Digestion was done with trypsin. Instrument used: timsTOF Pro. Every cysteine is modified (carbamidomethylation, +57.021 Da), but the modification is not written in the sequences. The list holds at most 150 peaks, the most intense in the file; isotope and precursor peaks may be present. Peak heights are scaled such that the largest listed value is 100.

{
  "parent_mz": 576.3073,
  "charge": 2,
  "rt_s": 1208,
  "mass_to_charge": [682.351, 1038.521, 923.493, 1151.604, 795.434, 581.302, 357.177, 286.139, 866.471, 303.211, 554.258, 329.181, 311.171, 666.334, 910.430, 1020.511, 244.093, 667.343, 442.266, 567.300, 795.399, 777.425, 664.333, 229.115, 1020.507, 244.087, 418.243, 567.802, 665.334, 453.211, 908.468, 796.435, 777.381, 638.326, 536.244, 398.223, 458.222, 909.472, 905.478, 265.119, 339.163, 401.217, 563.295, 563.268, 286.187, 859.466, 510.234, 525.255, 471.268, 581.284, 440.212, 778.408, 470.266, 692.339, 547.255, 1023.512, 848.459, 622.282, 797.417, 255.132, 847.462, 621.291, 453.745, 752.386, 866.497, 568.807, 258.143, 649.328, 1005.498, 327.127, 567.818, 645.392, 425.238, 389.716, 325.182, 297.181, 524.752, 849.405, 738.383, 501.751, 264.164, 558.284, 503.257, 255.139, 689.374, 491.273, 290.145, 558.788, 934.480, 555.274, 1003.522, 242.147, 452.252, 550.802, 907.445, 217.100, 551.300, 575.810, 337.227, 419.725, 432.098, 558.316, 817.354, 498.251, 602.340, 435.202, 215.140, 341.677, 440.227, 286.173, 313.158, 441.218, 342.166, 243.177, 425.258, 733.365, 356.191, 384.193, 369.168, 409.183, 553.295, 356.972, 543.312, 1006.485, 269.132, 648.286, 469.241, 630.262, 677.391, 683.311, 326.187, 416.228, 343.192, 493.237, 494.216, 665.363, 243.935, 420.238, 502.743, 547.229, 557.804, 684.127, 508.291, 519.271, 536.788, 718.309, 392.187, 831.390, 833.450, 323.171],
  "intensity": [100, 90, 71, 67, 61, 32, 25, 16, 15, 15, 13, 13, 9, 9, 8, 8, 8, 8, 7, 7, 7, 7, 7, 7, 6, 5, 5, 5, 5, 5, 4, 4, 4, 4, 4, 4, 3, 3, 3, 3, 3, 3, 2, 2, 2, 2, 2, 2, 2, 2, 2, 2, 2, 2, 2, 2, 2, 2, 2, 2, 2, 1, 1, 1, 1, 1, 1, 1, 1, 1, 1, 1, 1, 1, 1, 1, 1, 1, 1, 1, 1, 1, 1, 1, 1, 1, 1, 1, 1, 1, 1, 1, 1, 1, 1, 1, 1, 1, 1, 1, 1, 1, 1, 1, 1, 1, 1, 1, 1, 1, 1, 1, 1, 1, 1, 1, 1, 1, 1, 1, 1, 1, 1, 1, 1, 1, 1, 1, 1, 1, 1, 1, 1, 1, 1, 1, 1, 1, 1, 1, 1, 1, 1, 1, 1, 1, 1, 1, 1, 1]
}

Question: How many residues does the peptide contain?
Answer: It contains 10 residues.

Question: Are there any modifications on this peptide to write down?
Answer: No modifications to list.

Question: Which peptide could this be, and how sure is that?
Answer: IDGALTYDRK (confidence 99%)

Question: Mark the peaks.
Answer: 682.351 y5, 1038.521 y9, 923.493 y8, 1151.604 prec, 795.434 y6, 581.302 y4, 357.177 b4, 286.139 b3, 866.471 y7, 303.211 y2, 329.181 a4, 1020.511 y9-18, 244.093 internal-DGA, 442.266 a5, 567.300 prec-18^2, 777.425 y6-18, 664.333 y5-18, 229.115 b2, 418.243 y3, 567.802 prec-18^2 isotope, 665.334 y5-18 isotope, 796.435 y6 isotope, 536.244 internal-TYDR, 398.223 y6^2, 905.478 y8-18, 265.119 internal-TY, 339.163 b4-18, 401.217 y3-17, 563.295 y4-18, 286.187 y2-17, 778.408 y6-17, 470.266 b5, 848.459 y7-18, 258.143 a3, 1005.498 b9, 849.405 b8, 503.257 b9^2, 242.147 internal-GAL, 452.252 b5-18, 215.140 internal-LT, 341.677 y5^2, 286.173 internal-ALT, 553.295 b6-18, 831.390 b8-18

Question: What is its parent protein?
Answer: Imidazolonepropionase related amidohydrolase (CCNA_02050, A0A0H3C824), residues 459 to 468.